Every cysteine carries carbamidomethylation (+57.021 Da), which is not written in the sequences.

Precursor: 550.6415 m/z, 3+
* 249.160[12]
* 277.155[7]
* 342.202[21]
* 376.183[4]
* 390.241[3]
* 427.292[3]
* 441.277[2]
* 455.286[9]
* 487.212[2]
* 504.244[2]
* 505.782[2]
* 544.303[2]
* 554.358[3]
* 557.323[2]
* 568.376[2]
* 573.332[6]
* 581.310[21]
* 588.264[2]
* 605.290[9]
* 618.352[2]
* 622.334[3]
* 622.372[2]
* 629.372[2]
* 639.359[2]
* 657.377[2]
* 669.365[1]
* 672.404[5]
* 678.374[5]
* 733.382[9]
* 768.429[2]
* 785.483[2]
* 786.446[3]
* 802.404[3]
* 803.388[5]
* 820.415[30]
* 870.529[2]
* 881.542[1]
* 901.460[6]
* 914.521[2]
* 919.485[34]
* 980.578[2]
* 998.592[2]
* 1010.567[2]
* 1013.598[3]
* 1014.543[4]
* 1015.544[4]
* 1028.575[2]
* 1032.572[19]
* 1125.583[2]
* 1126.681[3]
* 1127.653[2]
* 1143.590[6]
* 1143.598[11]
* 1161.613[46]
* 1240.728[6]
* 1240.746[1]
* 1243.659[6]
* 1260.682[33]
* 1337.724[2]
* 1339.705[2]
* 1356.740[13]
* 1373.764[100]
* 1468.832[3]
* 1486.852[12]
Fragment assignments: no ion series assigned
Best match: unassigned
Observed mass: 1648.903 Da

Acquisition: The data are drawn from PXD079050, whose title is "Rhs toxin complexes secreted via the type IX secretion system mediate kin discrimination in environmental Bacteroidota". The sample was sourced from Chryseobacterium nematophagum. Sample details: material: culture supernatant (secreted proteins); genotype: wild type; time: overnight culture; extract: TCA precipitation. Proteins were digested with trypsin. Recorded on timsTOF HT.